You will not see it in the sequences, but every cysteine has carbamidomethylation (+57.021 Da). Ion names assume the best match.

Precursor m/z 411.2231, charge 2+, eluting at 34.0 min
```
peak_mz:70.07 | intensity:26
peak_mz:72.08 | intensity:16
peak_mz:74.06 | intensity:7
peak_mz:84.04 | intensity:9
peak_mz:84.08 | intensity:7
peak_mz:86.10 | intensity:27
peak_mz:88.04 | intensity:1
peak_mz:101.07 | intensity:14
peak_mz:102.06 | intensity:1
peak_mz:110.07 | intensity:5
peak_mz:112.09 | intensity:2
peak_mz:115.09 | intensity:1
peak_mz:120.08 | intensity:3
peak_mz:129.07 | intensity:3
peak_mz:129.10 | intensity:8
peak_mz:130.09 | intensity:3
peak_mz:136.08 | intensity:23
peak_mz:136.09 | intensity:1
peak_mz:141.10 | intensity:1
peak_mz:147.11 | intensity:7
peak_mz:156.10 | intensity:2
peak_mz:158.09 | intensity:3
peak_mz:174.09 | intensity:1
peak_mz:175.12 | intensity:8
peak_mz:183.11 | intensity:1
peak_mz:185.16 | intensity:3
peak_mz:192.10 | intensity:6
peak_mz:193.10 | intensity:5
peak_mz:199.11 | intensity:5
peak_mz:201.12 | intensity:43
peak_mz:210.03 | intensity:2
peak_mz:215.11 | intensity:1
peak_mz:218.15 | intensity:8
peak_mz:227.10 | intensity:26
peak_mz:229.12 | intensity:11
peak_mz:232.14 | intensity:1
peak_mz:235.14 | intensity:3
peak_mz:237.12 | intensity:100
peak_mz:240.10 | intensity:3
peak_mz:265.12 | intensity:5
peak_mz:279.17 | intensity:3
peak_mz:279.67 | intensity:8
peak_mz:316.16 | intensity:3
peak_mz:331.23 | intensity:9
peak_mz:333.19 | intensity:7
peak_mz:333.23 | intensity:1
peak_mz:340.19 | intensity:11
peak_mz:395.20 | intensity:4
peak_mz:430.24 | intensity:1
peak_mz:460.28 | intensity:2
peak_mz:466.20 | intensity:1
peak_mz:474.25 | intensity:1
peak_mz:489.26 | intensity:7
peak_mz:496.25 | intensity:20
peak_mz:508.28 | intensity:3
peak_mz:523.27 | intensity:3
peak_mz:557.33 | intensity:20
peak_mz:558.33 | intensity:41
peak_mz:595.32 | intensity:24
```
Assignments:
  147.11 y1
  218.15 y2
  331.23 y3
  460.28 y4
  557.33 y5
  279.17 y5++
  265.12 b2
  129.10 y1-H2O
  130.09 y1-NH3
  201.12 y2-NH3
  74.06 a1
  237.12 a2
  199.11 PE-CO internal
  227.10 PE internal
  340.19 PEI internal
  70.07 P immonium
  84.04 E-H2O immonium
  84.08 K-NH3 immonium
  86.10 L/I immonium
  102.06 E immonium
  136.08 Y immonium
Suggested sequence: TYPEIAK
Probability correct: 98%
Modified residues: none; Molecular formula: C38H60N8O12; Explained intensity: 62%; Source protein: enoyl-CoA hydratase (RAM_08195, A0A9R0NT39); Location: 72-78; Protein's organism: Amycolatopsis mediterranei; Residues the ladder does not order: T1-Y2

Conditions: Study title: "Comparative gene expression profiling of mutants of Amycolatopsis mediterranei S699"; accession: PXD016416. Sample: Amycolatopsis mediterranei S699. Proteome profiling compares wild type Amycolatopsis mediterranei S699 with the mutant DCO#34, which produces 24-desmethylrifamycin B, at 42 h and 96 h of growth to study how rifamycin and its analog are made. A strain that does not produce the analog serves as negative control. Recorded for this sample: material: cells. The protease here was trypsin. The instrument was Q Exactive.